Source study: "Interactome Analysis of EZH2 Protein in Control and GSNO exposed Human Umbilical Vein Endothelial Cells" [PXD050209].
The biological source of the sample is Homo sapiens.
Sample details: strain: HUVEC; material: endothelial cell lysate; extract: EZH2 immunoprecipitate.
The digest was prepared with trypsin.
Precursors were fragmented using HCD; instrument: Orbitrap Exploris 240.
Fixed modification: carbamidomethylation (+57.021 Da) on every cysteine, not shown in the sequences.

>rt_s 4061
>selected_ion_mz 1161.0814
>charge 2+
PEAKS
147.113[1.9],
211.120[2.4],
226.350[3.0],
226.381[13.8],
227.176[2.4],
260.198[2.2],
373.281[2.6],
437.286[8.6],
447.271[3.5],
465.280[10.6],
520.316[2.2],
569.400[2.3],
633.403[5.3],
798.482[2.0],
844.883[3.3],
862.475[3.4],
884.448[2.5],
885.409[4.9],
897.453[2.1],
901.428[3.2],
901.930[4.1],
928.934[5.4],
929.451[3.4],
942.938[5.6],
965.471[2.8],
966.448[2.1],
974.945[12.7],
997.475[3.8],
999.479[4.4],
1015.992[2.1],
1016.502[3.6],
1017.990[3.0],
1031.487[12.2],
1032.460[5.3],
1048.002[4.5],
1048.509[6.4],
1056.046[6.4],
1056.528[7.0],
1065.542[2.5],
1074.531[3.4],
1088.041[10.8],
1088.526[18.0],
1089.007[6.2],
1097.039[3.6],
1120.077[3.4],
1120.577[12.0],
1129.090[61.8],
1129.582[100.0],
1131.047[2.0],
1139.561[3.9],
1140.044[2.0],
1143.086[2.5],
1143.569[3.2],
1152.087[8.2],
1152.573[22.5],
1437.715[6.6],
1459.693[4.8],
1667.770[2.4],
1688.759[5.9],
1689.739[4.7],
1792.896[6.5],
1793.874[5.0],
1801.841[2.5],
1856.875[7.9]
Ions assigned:
y1	147.11
y2	260.20
y3	373.28
y4	520.32
y5	633.40
y7	884.45
y8	999.48
y16	1856.88
y16++	928.93
y17++	997.48
y18++	1048.00
b2	227.18
b4	465.28
b13	1437.72
b15	1688.76
b15++	844.88
b16	1801.84
b16++	901.43
b17++	974.95
b18++	1031.49
b19++	1088.04
y5-CH4SO	569.40
y17-CH4SO++	965.47
y18-CH4SO++	1015.99
b4-H2O	447.27
b17-NH3++	966.45
a4	437.29
p-CH4SO++	1129.09
p-H2O++	1152.09
p-NH3++	1152.57
b16++ isotope	901.93
y18-CH4SO++ isotope	1016.50
y18++ isotope	1048.51
p-CH4SO++ isotope	1129.58
Peptide call: IITHPNFNGNTLDNDIM(ox)LIK + a sodium ion in place of a proton (+21.982 Da) (site open)
Match probability: 90%
From protein: Trypsin (P00761) | Location: 78-97 | Organism: Sus scrofa